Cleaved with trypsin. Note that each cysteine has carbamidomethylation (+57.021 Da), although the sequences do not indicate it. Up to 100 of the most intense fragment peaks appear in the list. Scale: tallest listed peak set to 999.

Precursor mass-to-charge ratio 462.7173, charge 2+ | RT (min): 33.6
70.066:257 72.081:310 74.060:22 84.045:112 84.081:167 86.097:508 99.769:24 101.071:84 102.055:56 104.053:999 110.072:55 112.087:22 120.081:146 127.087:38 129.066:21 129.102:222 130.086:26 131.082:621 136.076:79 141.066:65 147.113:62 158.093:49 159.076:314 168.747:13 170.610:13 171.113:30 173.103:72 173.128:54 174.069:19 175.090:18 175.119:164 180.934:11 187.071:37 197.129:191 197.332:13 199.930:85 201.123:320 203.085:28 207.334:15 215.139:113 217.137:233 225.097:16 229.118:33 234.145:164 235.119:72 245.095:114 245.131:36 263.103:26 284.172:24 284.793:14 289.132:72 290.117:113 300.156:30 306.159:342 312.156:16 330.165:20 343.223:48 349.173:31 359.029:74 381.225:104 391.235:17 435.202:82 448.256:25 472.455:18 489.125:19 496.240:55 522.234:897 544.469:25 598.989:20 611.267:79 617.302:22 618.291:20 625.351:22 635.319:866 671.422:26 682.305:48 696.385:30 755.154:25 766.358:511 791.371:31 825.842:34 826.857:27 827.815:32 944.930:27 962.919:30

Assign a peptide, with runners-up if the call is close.
SAMLSEMR
Est. probability: 99%

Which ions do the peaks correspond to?
104.053 M immonium, 522.234 y4, 635.319 y5, 131.082 a2, 766.358 y6, 86.097 L/I immonium, 306.159 y2, 201.123 int. LS, 159.076 b2, 217.137 int. ML-CO, 175.119 y1, 290.117 b3, 84.045 E-H2O immonium, 435.202 y3, 289.132 y2-NH3, 141.066 b2-H2O, 102.055 E immonium, 173.128 int. LS-CO, 158.093 y1-NH3, 245.131 int. ML, 203.085 int. AM, 112.087 R-NH3 immonium, 617.302 y5-H2O, 618.291 y5-NH3, 330.165 int. LSE, 175.090 int. AM-CO, 312.156 int. LSE-H2O

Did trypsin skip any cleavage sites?
No missed sites.

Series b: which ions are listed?
b2 and b3.